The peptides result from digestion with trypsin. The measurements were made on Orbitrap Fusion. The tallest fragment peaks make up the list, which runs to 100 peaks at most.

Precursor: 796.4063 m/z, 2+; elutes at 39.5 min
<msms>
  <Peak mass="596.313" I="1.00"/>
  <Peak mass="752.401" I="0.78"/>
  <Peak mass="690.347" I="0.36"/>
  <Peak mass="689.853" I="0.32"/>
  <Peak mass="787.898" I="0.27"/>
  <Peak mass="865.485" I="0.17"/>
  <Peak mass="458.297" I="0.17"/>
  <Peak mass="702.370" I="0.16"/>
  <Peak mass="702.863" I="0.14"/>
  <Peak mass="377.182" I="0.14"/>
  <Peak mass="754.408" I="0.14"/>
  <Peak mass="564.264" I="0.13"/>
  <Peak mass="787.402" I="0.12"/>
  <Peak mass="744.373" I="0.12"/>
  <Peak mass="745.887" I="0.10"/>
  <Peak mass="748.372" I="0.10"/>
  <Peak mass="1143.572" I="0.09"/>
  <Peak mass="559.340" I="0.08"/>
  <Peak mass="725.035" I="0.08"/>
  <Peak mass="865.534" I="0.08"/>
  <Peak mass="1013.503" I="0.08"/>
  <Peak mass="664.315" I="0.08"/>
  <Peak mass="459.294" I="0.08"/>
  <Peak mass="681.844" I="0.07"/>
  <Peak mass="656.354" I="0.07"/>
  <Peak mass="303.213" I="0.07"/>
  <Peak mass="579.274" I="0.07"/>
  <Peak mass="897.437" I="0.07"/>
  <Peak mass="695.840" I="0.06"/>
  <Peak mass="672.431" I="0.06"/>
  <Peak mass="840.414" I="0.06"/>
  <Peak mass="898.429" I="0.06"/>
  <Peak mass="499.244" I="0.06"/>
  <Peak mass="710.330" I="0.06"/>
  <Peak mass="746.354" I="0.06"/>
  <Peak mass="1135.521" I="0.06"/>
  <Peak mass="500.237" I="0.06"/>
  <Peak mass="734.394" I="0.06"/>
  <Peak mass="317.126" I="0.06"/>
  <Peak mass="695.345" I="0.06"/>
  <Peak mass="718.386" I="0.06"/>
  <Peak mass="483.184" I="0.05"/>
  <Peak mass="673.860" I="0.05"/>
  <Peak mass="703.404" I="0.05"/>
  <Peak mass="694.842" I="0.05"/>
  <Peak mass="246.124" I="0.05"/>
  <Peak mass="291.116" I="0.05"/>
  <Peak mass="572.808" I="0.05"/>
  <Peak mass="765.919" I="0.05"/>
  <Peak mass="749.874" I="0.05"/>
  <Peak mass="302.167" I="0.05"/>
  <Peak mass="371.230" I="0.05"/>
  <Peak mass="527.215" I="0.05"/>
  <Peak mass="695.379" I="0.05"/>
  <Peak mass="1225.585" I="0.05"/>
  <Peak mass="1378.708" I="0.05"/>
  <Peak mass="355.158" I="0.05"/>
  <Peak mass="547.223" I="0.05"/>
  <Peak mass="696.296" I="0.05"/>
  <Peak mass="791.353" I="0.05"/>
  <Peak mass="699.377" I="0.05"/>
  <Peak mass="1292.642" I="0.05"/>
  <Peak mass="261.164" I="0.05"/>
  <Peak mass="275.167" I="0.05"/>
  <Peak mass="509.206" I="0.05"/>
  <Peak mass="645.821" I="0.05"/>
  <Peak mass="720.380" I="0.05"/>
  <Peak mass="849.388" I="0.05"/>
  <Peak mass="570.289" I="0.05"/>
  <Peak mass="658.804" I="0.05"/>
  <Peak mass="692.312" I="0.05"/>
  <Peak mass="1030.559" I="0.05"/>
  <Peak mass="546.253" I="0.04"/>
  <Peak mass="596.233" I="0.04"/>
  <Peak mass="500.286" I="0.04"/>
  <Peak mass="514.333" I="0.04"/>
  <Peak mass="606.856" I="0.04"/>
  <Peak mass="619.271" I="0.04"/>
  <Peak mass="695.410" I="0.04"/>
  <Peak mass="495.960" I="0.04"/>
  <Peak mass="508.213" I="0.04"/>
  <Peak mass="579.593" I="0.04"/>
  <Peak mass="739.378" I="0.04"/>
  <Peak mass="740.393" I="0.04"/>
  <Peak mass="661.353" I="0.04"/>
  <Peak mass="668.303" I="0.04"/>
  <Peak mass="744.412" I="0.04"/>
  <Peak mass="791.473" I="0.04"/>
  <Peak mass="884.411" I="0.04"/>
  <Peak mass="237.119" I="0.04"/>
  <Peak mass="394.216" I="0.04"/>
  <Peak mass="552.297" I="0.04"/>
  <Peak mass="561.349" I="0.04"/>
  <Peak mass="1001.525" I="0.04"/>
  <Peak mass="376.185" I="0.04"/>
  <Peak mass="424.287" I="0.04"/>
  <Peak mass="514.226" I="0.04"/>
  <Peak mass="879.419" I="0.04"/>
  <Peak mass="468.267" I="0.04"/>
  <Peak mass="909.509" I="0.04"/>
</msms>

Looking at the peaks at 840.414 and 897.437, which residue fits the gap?
Gap of 57.023 observed, consistent with residue mass 57.021 for glycine (G).

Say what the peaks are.
y2 275.167, y5 596.313, y6 695.379, y7 752.401, y8 865.485, y10 1143.572, y11(2+) 645.821, y12(2+) 702.370, y13(2+) 745.887, b3 302.167, b5 564.264, b7 840.414, b8 897.437, y3-H2O 394.216, y7-H2O 734.394, b5-H2O 546.253, b8-H2O 879.419, precursor-H2O(2+) 787.402, precursor-NH3(2+) 787.898, int. IFD 376.185

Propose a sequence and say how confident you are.
TSIFDYIGVPSHQK (99%)

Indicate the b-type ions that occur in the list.
b3, b5, b7 and b8.

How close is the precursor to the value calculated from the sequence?
Since the calculated m/z is 796.4094, the error works out to -3.9 ppm.

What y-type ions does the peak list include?
y2, y5, y6, y7, y8, y10, y11, y12 and y13.

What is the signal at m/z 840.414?
The ion b7 gives the peak at m/z 840.414; it corresponds to the first 7 residues (TSIFDYI), charge 1+.